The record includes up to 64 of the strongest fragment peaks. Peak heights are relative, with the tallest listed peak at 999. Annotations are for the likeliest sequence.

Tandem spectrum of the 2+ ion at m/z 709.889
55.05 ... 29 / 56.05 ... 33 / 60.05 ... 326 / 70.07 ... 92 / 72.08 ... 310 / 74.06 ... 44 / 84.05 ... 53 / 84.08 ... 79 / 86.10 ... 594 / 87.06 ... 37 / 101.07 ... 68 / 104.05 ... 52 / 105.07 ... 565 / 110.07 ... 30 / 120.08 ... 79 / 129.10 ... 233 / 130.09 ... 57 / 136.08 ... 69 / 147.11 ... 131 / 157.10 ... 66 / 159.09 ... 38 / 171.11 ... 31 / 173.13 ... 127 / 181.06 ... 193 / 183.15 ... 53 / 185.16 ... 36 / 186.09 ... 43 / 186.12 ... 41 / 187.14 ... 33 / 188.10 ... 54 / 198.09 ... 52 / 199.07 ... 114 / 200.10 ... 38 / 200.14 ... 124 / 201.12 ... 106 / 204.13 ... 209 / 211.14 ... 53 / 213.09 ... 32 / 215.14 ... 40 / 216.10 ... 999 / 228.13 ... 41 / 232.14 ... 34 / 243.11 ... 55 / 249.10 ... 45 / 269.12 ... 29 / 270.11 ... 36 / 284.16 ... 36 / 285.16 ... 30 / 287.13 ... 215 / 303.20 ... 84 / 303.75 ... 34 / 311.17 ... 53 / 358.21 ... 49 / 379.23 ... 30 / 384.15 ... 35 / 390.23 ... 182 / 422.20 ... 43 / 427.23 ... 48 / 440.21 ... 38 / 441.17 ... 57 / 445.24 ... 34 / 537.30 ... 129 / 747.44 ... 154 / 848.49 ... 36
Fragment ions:
147.11 y1+ +K
204.13 y2+ +G
303.20 y3+ +V
390.23 y4+ +S
537.30 y5+ +F
747.44 y7+ +PI
848.49 y8+ +T
216.10 b2+ +SQ
287.13 b3+ +A
129.10 y1-H2O+
130.09 y1-NH3+
186.12 y2-H2O+
198.09 b2-H2O+
199.07 b2-NH3+
269.12 b3-H2O+
270.11 b3-NH3+
384.15 b4-NH3+
441.17 b5-NH3+
60.05 a1+
188.10 a2+
157.10 internal VG
171.11 internal GL
183.15 internal PI-CO
186.09 internal AN
187.14 internal LT-CO
200.10 internal QA
211.14 internal PI
215.14 internal LT
243.11 internal ANG
285.16 internal NGL
358.21 internal PIF
70.07 imm P
72.08 imm V
74.06 imm T
84.05 imm Q-NH3
84.08 imm K-NH3
86.10 imm L/I
87.06 imm N
101.07 imm Q
120.08 imm F
Plausible peptides: {"SQANGLTPIFSVGK": "confident, 99%"}
Modifications: none | Molecular formula: C63H103N17O20 | Explained intensity: 73% | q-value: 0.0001 | Organism: Fructobacillus tropaeoli | Observed mass: 1417.763 Da | Order not fixed by the main ion series: S1-Q2, N4-L6, P8-I9

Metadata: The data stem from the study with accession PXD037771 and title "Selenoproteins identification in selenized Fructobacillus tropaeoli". The sample under study is from Fructobacillus tropaeoli. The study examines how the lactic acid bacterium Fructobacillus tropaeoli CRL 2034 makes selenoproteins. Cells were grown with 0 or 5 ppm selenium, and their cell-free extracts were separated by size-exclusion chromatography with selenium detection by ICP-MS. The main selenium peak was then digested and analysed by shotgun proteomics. Sample conditions: strain: CRL 2034; material: cell-free extract; medium: MRSf; time: 24 h growth; extract: size-exclusion chromatography selenium peak fraction, trypsin digest. Proteins were cut into peptides with trypsin. Measured on Q Exactive HF (HCD).